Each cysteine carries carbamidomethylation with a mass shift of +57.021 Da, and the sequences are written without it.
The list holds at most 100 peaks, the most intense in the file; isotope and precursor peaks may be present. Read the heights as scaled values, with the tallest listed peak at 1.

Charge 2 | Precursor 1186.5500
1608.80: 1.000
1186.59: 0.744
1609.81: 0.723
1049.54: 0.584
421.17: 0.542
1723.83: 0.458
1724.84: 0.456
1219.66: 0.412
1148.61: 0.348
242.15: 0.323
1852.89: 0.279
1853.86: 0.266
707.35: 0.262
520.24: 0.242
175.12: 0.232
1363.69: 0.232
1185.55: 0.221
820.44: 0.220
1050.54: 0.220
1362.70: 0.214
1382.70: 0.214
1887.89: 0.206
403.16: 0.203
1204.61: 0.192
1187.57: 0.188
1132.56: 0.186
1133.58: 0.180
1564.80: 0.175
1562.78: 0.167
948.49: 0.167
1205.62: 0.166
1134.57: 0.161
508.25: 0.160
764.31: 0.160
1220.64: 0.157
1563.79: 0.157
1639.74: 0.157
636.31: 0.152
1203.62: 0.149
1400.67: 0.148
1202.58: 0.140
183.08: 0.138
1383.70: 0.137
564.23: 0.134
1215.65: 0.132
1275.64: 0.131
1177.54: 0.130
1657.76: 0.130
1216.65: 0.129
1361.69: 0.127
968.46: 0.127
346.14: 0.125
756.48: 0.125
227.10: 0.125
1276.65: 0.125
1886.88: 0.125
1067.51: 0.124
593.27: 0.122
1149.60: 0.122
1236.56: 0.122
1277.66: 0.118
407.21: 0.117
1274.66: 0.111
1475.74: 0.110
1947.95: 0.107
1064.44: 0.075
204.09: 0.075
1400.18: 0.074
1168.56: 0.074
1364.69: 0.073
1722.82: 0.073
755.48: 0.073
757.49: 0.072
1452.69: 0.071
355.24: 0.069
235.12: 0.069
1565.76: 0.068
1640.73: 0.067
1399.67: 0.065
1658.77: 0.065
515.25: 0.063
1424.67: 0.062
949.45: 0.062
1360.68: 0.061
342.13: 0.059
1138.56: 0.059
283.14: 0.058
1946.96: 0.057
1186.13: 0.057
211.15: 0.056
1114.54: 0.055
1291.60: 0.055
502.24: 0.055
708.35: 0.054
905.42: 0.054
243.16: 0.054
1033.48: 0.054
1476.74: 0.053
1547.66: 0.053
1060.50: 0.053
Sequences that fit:
* [Acetyl]-ASYGVEDPEYAVTQLAQTTMR | 99%
PTMs: acetylation on the N-terminus | Monoisotopic mass: 2371.1002 Da | Error: -6.2 ppm | Bonds covered: 15 of 20 | Protein match: Stomatin-like protein 2, mitochondrial (STOML2, Q9UJZ1) | Neutral mass: 2371.085 Da | Order not shown by the fragments: A1-G4, P8-E9, T19-M20
Identified fragments: 175.12 y1; 407.21 y3; 508.25 y4; 636.31 y5; 707.35 y6; 820.44 y7; 948.49 y8; 1049.54 y9; 1148.61 y10; 1219.66 y11; 1382.70 y12; 1608.80 y14; 1723.83 y15; 1852.89 y16; 421.17 b4; 520.24 b5; 764.31 b7; 183.08 b2-H2O; 346.14 b3-H2O; 403.16 b4-H2O; 502.24 b5-H2O; 1177.54 p-H2O²⁺; 227.10 internal PE; 242.15 internal QL; 342.13 internal EDP; 243.16 internal QL iso1; 708.35 y6 iso1; 1050.54 y9 iso1; 1383.70 y12 iso1; 1609.81 y14 iso1; 1724.84 y15 iso1

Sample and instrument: Taxon: Homo sapiens. Sample conditions: strain: OVISE; material: cultured cells; genotype: ARID1A mutant with tet-inducible wild-type ARID1A; treatment: vehicle (DMSO); time: 96 h; medium: RPMI 1640 with 10% fetal calf serum. Protease for the digest: trypsin. The experiment used HCD for fragmentation.